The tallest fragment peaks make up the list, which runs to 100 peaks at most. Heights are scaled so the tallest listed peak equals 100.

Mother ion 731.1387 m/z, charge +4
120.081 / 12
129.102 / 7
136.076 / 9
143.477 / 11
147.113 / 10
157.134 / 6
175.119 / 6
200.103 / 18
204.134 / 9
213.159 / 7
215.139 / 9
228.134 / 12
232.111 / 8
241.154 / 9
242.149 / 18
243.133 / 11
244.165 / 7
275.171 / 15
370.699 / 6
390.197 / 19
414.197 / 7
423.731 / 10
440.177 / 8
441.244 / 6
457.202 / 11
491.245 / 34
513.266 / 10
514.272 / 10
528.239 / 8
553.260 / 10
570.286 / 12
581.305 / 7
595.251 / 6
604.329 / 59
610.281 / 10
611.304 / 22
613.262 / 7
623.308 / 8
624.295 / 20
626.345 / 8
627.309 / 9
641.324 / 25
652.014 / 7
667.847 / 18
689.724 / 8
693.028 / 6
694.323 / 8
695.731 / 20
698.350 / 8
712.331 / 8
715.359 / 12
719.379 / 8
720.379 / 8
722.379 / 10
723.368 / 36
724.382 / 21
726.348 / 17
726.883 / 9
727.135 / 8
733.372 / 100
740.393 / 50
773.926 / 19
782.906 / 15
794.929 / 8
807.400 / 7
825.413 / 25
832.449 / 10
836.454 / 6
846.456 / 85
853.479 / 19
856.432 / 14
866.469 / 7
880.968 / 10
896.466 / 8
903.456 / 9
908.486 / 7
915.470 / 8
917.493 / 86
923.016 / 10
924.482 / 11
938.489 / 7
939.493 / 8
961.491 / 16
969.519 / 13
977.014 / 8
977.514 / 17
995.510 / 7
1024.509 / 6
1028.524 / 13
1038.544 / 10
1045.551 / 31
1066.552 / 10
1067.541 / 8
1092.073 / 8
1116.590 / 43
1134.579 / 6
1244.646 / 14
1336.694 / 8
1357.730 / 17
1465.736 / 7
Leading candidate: REFYFLIHDILVVDSLEEATRIDK (confidence 99%)
Modified residues: none; Formula: C134H209N33O40; Monoisotopic mass: 2920.5335 Da; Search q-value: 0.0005; From protein: Chromosome condensation protein dpy-27 (dpy-27, P48996); Residues: 715-738; Organism: Caenorhabditis elegans; Precursor neutral mass: 2920.526 Da; Residues whose order the peaks leave open: R1-L6, V13-D14, E18-D23
Peak annotations:
ion	m/z
imm F	120.081
y1-H2O	129.102
imm Y	136.076
y1	147.113
int EFY	440.177
y10++	581.305
b9++	611.304
b10++	667.847
b11++	724.382
prec-NH3++++	726.883
prec-NH3++++ isotope	727.135
b12++	773.926
y7	832.449
b6	856.432
b14++	880.968
y16++	908.486
b15-H2O++	915.470
b15++	924.482
y8	961.491
b7	969.519
y17++	977.014
y17++ isotope	977.514
b17++	1045.551

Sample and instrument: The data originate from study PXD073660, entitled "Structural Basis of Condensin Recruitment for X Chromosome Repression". Sample organism: Caenorhabditis elegans. The sample: treatment: BS3 cross-linking; dose: 0.5 mM BS3; extract: in-gel trypsin digest of cross-linked bands. Digestion: trypsin. Mass spectrometer used: Orbitrap Ascend.